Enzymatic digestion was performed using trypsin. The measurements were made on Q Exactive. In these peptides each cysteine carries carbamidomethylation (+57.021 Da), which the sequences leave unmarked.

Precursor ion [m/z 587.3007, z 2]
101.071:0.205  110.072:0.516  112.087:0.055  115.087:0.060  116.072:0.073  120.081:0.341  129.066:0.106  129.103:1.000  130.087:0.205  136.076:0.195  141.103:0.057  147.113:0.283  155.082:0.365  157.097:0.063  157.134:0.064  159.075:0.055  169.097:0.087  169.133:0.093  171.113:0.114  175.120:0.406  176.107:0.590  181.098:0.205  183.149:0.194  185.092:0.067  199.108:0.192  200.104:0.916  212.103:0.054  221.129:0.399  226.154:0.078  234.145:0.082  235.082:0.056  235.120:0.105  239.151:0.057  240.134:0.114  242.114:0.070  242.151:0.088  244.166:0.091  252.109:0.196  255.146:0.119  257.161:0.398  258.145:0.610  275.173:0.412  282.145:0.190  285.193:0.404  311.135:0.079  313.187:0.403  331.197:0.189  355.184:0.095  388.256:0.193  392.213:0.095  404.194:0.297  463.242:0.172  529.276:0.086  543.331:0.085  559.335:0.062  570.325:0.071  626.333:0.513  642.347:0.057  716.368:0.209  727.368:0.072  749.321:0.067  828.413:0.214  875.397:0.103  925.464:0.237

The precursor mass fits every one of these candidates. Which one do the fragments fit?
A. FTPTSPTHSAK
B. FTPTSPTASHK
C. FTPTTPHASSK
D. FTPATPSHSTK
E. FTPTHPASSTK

C

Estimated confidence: 0.99
Assignments:
110.072 imm(H)
120.081 imm(F)
129.103 y1-H2O
130.087 y1-NH3
147.113 y1
221.129 a2
234.145 y2
355.184 y7-H2O 2+
392.213 y4
463.242 y9 2+
529.276 y5
626.333 y6
727.368 y7
828.413 y8
925.464 y9